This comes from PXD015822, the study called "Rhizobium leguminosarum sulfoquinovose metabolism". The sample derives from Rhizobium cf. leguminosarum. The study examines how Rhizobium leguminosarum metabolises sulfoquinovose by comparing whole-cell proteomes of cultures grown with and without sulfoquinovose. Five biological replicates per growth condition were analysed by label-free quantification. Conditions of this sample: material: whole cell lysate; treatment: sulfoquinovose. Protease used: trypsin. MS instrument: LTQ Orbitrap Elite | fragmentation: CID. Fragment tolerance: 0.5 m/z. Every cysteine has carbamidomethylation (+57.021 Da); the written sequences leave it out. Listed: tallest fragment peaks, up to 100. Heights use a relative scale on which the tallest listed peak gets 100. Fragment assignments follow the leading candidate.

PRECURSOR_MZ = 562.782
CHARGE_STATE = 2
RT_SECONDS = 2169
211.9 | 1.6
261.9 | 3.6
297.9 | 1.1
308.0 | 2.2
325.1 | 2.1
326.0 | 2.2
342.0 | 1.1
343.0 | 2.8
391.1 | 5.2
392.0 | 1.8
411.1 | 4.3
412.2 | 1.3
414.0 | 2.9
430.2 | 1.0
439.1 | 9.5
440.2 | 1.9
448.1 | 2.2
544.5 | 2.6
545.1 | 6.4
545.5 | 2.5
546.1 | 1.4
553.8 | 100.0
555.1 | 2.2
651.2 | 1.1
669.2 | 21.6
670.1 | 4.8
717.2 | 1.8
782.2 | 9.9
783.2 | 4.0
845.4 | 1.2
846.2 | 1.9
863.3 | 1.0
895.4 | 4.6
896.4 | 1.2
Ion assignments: 261.9 = y2 +SR, 391.1 = y3 +E, 669.2 = y5 +DY, 782.2 = y6 +I, 895.4 = y7 +I, 448.1 = y7²⁺, 343.0 = b3 +QTI, 325.1 = b3-H2O, 326.0 = b3-NH3, 439.1 = b4-NH3 or y7-H2O²⁺, 553.8 = p-H2O²⁺, 392.0 = y3 13C, 670.1 = y5 13C, 783.2 = y6 13C, 896.4 = y7 13C
Top hit: QTIIDYESR, probability 99%
Modifications: none
Elemental formula: C48H77N13O18
Backbone bonds with an ion: 5 of 8
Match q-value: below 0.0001
Measured neutral mass: 1123.549 Da